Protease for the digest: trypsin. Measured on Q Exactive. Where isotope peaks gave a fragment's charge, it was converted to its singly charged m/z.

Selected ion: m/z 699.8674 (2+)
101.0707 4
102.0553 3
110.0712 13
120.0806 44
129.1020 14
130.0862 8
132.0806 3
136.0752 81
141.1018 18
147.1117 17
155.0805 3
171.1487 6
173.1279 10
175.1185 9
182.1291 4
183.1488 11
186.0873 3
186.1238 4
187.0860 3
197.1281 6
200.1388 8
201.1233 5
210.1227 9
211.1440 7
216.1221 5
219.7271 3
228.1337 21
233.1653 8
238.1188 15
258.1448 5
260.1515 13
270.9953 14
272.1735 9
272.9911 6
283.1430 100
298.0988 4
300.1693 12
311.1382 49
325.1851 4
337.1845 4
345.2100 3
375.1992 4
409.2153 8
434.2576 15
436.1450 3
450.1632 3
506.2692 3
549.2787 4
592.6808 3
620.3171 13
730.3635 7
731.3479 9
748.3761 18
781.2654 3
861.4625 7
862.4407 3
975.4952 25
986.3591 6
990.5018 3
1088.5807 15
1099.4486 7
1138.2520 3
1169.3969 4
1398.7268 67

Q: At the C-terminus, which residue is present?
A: Residue: lysine (K).

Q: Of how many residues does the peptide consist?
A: 12 amino acid residues.

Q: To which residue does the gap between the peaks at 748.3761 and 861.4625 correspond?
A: The residue matching the gap of 113.0864 is leucine or isoleucine (L/I), residue mass 113.0841.

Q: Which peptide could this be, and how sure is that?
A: YFLNIQADSSLK (near certain)

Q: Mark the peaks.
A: imm(Q) = 101.0707, imm(F) = 120.0806, y_1-H2O = 129.1020, y_1-NH3 = 130.0862, imm(Y) = 136.0752, y_1 = 147.1117, SL-CO internal = 173.1279, LN-CO internal = 200.1388, SL internal = 201.1233, LN internal = 228.1337, a_2 = 283.1430, b_2 = 311.1382, FLN internal = 375.1992, y_4 = 434.2576, y_5 = 549.2787, y_6 = 620.3171, y_7-H2O = 730.3635, y_7-NH3 = 731.3479, y_7 = 748.3761, y_8 = 861.4625, y_9 = 975.4952, y_10 = 1088.5807

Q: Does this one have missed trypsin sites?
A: No.

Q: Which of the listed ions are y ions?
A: y1, y4, y5, y6, y7, y8, y9 and y10.

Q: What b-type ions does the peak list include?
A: b2.